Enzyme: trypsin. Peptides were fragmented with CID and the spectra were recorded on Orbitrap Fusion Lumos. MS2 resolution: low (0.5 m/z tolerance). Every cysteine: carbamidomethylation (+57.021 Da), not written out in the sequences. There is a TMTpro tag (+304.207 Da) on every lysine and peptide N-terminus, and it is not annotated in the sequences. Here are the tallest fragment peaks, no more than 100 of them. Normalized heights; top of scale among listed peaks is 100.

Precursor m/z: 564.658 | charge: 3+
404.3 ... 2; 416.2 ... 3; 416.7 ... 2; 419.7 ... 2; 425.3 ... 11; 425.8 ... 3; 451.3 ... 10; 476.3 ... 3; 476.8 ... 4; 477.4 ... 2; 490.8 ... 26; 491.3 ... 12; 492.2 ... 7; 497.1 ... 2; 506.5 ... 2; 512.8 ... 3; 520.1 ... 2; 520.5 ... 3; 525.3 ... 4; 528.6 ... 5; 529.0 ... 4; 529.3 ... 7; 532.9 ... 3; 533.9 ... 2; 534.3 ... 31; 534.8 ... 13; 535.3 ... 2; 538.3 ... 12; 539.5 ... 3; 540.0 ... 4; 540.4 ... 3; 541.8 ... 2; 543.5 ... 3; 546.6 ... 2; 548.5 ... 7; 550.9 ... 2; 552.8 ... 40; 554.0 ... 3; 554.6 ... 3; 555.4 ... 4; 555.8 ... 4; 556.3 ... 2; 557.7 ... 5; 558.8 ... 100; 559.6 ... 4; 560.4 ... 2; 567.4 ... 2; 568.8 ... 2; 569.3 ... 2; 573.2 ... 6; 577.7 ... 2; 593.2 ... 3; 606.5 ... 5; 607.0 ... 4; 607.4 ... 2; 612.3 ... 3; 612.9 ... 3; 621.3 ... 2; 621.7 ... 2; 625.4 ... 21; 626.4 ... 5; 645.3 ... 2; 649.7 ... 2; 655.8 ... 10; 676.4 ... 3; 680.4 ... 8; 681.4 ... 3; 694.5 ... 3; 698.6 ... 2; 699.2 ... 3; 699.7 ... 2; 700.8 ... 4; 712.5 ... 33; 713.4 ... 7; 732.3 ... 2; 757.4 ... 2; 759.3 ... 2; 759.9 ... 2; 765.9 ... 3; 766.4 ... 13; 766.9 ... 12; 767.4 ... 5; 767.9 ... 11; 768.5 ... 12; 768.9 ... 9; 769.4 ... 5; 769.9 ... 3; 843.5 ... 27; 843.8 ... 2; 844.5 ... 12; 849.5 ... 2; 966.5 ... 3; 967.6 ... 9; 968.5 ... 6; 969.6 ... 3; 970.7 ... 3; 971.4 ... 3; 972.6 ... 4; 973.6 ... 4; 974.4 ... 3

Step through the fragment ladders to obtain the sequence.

From precursor m/z 564.658 and charge 3+, the neutral mass comes to 1690.952 Da.

y ladder (C-terminus first), start = water + proton (19.018):
y1 451.3: +432.3 = K(+304.21)
y2 538.3: +87.0 = S
y3 625.4: +87.1 = S
y4 712.5: +87.1 = S
y5 849.5: +137.0 = H
Step from the final y ion to the whole peptide (MH+): 842.5 = an unresolved gap

For the b series, read from the N-terminus and start from a proton (1.007):
b? 680.4: +679.4 = an unresolved gap
b? 843.5: +163.1 = Y

These singly charged ions give only part of the sequence: (679.4 Da)YHSSSK.

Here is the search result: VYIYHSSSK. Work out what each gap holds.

[+304.2071]-VYI accounts for the 679.4 gap (calc. 679.423).
Calculated mass 1690.954 Da; observed 1690.952 Da.

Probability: 0.99
Interpreted peaks: 451.3 (y1), 538.3 (y2), 625.4 (y3), 712.5 (y4), 849.5 (y5), 425.3 (y5 2+), 680.4 (b3), 843.5 (b4), 490.8 (b5 2+), 534.3 (b6 2+), 558.8 (prec-H2O 3+), 539.5 (y2 isotope), 626.4 (y3 isotope), 681.4 (b3 isotope), 713.4 (y4 isotope)